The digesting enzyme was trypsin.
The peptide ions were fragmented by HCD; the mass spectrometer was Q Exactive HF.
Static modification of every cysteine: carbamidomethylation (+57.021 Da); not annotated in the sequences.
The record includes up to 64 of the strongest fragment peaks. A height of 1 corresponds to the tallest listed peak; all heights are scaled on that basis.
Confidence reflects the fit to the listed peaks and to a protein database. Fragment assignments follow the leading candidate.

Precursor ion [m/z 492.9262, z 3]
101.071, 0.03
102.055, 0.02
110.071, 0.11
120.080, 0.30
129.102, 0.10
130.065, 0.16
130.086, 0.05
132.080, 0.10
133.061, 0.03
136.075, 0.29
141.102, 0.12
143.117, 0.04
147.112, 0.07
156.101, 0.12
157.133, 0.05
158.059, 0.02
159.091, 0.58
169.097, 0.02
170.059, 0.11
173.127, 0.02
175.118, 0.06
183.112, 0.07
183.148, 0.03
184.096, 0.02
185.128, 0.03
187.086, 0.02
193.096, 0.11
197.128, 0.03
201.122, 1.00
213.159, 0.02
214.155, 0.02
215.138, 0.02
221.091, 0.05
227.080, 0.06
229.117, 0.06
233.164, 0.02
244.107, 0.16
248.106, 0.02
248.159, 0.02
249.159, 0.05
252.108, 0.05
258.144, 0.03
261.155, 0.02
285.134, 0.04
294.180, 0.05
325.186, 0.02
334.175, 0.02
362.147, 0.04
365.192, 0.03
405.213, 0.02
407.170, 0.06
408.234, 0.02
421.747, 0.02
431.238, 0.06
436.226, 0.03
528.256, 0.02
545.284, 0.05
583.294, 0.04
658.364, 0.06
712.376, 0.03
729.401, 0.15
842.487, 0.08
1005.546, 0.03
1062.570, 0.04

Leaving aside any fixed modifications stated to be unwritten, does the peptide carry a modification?
The answer is no.

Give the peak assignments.
y1+ 147.112, y2+ 294.180, y3+ 431.238, y4+ 545.284, y5+ 658.364, y6+ 729.401, y7+ 842.487, y7++ 421.747, y8+ 1005.546, y9+ 1062.570, b2+ 229.117, y1-H2O+ 129.102, y1-NH3+ 130.086, y4-NH3+ 528.256, y6-NH3+ 712.376, b10-H2O++ 583.294, a2+ 201.122, IA-CO internal 157.133, IA internal 185.128, GY-CO internal 193.096, GY internal 221.091, WG internal 244.107, NH internal 252.108, HF internal 285.134, GYI internal 334.175, LNH internal 365.192, GYIA internal 405.213, WGY internal 407.170, ALNH internal 436.226, Imm-H 110.071, Imm-F 120.080, Imm-Y 136.075, Imm-W 159.091

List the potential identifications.
#1 DIWGYIALNHFK (confidence 99%)

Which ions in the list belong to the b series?
b2.

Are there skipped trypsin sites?
It has none.

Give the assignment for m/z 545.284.
m/z: 545.284 | Ion: y4+ | Description: the last 4 residues (NHFK), charge 1+